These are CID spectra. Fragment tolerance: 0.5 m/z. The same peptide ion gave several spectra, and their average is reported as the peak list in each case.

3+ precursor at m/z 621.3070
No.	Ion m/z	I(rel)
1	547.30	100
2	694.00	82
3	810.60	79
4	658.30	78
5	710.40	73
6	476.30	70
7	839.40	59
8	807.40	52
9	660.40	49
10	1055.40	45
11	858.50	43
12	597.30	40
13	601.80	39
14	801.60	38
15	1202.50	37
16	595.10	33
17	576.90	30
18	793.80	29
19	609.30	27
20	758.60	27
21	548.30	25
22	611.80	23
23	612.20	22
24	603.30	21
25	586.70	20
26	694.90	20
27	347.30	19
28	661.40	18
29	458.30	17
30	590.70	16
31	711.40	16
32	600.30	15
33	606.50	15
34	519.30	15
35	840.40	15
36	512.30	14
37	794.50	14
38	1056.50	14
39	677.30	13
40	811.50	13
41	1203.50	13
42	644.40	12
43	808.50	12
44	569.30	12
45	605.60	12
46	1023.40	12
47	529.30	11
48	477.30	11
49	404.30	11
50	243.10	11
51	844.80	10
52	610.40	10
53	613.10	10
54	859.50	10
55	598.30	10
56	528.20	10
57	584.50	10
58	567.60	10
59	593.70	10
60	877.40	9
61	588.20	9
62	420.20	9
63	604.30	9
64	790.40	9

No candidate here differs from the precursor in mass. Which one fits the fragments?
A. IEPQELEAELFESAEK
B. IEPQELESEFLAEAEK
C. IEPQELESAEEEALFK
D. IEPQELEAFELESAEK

B fits best. b and y ions matched: 10 for A, 16 for B, 8 for C and 10 for D.

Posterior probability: 99%
Marked peaks: y3+ at 347.30, y4+ at 476.30, y5+ at 547.30, y6+ at 660.40, y7+ at 807.40, y7++ at 404.30, y9+ at 1023.40, y9++ at 512.30, y10++ at 576.90, y14++ at 810.60, b2+ at 243.10, b5+ at 597.30, b6+ at 710.40, b7+ at 839.40, b9+ at 1055.40, b9++ at 528.20, b10+ at 1202.50, b10++ at 601.80, b11++ at 658.30, b12++ at 694.00, b13++ at 758.60, b14++ at 793.80, b15++ at 858.50, y5-H2O+ at 529.30, y7-NH3+ at 790.40, b9-H2O++ at 519.30, a5+ at 569.30, y4+ isotope at 477.30, y5+ isotope at 548.30, b5+ isotope at 598.30, y6+ isotope at 661.40, b6+ isotope at 711.40, y7+ isotope at 808.50, b7+ isotope at 840.40, b9+ isotope at 1056.50, b10+ isotope at 1203.50